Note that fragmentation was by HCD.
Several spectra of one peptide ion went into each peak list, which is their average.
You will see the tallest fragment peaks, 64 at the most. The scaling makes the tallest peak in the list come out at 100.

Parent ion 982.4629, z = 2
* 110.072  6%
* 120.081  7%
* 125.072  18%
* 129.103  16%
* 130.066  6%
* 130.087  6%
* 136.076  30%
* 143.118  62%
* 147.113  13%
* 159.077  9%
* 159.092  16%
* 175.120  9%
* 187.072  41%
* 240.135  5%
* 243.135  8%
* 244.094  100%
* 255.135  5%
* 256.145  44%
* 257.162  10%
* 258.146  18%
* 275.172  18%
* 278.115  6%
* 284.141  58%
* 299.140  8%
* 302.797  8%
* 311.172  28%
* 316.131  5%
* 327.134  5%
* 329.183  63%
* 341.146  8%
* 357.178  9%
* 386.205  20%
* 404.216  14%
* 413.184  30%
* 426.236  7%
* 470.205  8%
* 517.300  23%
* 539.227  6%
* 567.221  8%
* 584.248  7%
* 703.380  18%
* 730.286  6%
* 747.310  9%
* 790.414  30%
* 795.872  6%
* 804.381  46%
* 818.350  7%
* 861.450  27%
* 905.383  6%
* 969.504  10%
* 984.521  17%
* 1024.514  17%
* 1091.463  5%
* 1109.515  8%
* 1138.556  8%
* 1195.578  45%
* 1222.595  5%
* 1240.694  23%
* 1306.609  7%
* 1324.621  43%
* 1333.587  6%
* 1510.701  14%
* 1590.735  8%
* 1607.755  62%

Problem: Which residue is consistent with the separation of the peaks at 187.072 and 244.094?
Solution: The gap comes to 57.022. The residue that fits is glycine (G), residue mass 57.021.

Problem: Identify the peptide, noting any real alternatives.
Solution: GEGIPWEGNYASWLEQK
Reliability: high

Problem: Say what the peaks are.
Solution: 129.103: y1-H2O, 130.087: y1-NH3, 136.076: imm. Y, 147.113: y1, 159.077: a2, 159.092: imm. W, 187.072: b2, 243.135: int(LE), 244.094: b3, 256.145: int(PW-CO), 257.162: y2-H2O, 258.146: y2-NH3, 275.172: y2, 278.115: int(NY), 284.141: int(PW), 316.131: int(WE), 329.183: a4, 357.178: b4, 386.205: y3-H2O, 404.216: y3, 413.184: int(PWE), 470.205: int(PWEG), 517.300: y4, 584.248: int(PWEGN), 703.380: y5, 747.310: int(PWEGNY), 790.414: y6, 795.872: y13-NH3++, 804.381: y13++, 861.450: y7, 1024.514: y8, 1138.556: y9, 1195.578: y10, 1306.609: y11-H2O, 1324.621: y11, 1510.701: y12, 1590.735: y13-NH3, 1607.755: y13

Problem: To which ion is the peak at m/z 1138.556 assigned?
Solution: It is y9 at m/z 1138.556: the last 9 residues (NYASWLEQK), charge 1+.

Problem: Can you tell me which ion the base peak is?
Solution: At m/z 244.094: b3, corresponding to the first 3 residues (GEG), charge 1+.